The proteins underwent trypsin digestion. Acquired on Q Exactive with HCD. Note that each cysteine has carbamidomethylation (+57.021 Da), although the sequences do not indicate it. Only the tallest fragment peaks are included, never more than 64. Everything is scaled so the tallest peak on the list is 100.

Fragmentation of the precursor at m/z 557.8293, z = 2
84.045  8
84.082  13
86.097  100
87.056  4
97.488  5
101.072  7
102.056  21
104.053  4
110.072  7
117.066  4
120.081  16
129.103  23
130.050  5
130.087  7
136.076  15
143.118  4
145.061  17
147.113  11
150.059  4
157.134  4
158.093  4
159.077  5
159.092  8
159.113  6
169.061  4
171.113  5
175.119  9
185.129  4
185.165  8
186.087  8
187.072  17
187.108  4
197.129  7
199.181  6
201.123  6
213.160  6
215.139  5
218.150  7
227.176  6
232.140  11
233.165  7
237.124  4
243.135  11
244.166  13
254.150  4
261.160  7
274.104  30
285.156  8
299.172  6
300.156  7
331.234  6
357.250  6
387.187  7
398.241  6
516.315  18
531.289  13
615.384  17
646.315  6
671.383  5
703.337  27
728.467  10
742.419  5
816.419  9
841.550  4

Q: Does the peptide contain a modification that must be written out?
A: No, there is none to report.

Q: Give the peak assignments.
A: 147.113 [y1 +K], 218.150 [y2 +A], 331.234 [y3 +I], 516.315 [y5 +GQ], 615.384 [y6 +V], 728.467 [y7 +L], 841.550 [y8 +L], 145.061 [b2 +SG], 274.104 [b3 +E], 387.187 [b4 +L], 129.103 [y1-H2O], 130.087 [y1-NH3], 201.123 [y2-NH3], 117.066 [a2], 285.156 [VGQ internal], 299.172 [GQI internal], 300.156 [GEL internal], 398.241 [LVGQ internal], 84.045 [Imm-E-H2O], 84.082 [Imm-K-NH3], 86.097 [Imm-L/I], 101.072 [Imm-Q], 102.056 [Imm-E]

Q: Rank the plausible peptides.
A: SGELLVGQIAK
How sure: very strong

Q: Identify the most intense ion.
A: That peak, m/z 86.097, is Imm-L/I: the immonium ion of leucine or isoleucine.